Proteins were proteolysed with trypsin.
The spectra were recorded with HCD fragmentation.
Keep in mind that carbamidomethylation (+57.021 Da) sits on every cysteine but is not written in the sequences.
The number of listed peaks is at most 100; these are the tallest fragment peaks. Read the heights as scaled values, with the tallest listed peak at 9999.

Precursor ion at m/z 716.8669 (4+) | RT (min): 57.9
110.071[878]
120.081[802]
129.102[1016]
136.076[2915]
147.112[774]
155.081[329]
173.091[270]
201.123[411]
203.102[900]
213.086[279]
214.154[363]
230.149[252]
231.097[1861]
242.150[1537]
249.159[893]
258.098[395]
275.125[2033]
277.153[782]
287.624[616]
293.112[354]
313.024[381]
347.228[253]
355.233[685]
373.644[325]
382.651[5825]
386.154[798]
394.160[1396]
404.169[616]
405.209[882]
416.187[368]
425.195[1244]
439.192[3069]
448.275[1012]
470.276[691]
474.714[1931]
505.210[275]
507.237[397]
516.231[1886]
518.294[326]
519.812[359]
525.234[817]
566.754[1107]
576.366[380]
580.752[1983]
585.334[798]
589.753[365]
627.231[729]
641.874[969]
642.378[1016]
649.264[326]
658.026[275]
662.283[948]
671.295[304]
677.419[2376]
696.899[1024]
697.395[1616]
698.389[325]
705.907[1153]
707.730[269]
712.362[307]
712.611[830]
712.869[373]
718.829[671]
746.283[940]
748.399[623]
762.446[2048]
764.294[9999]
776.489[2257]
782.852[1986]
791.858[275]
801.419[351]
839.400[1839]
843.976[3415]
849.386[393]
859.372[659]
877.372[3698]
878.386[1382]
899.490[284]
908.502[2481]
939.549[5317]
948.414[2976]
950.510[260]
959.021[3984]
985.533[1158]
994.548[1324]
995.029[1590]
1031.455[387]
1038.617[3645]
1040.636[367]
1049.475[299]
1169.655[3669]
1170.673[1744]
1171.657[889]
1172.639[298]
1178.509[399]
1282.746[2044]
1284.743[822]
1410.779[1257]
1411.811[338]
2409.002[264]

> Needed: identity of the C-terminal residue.
K (lysine).

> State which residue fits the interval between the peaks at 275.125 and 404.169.
The interval measures 129.044 and matches glutamate (E), residue mass 129.043.

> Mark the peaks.
H immonium (110.071), y1-H2O (129.102), Y immonium (136.076), y1 (147.112), internal AT-H2O (155.081), internal AT (173.091), internal VT (201.123), internal ET-CO (203.102), internal ET-H2O (213.086), internal LQ-CO (214.154), internal TK (230.149), internal ET (231.097), internal LQ (242.150), internal YL-CO (249.159), b2 (275.125), internal YL (277.153), b5-H2O^2+ (287.624), internal EY (293.112), y3 (347.228), internal LQL (355.233), b7-H2O^2+ (373.644), b7^2+ (382.651), b3-H2O (386.154), internal TEY (394.160), b3 (404.169), internal YLQ (405.209), b8^2+ (439.192), y4 (448.275), y8^2+ (470.276), b9^2+ (474.714), b4 (505.210), b10-H2O^2+ (516.231), internal YLQL (518.294), y9^2+ (519.812), b10^2+ (525.234), y5 (576.366), b11-H2O^2+ (580.752), y10^2+ (585.334), b11^2+ (589.753), y11^2+ (641.874), y11^2+ 13C (642.378), b6 (649.264), b12-H2O^2+ (662.283), b12^2+ (671.295), y6 (677.419), y12-H2O^2+ (696.899), y12-NH3^2+ (697.395), y12^2+ (705.907), precursor-H2O^4+ (712.362), precursor-NH3^4+ (712.611), precursor-NH3^4+ 13C (712.869), b13-H2O^2+ (718.829), b7-H2O (746.283), y13^2+ (762.446), b7 (764.294), y7 (776.489), b14-H2O^2+ (782.852), b14^2+ (791.858), b15-H2O^2+ (839.400), y14^2+ (843.976), a8 (849.386), b8-H2O (859.372), b8 (877.372), y15-H2O^2+ (899.490), y15^2+ (908.502), y8 (939.549), b9 (948.414), y16-NH3^2+ (950.510), y16^2+ (959.021), y17-H2O^2+ (985.533), y17^2+ (994.548), b10-H2O (1031.455), y9 (1038.617), b10 (1049.475), y10 (1169.655), b11 (1178.509), y11 (1282.746), y12 (1410.779)

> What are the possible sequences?
- HHETSGDLATEYLQLMVYVTKTSIK, 99%